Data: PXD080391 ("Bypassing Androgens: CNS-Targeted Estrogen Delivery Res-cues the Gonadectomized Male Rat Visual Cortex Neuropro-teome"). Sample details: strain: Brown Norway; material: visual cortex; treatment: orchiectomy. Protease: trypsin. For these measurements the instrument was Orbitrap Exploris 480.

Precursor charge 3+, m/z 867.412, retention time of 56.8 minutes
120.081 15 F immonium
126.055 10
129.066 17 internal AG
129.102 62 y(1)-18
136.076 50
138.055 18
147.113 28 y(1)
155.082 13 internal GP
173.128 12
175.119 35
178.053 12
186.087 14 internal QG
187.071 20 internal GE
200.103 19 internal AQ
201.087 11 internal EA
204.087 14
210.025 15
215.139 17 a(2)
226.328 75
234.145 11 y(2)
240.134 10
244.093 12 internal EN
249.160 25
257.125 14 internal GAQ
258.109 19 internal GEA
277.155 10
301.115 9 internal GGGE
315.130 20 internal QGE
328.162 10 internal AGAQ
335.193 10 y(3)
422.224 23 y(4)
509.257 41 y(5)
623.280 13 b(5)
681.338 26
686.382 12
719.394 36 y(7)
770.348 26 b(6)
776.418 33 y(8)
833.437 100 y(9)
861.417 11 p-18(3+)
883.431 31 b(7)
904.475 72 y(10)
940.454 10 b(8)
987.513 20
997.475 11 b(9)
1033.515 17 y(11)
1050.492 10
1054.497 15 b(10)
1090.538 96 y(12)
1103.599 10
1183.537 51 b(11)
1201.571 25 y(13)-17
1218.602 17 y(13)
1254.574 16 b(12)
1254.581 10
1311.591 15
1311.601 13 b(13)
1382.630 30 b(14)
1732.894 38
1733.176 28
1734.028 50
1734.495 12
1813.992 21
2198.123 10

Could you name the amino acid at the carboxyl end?
Lysine, K.

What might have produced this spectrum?
* ELENHFLGGGEAGAQGEAGGPLSSTSK (99%)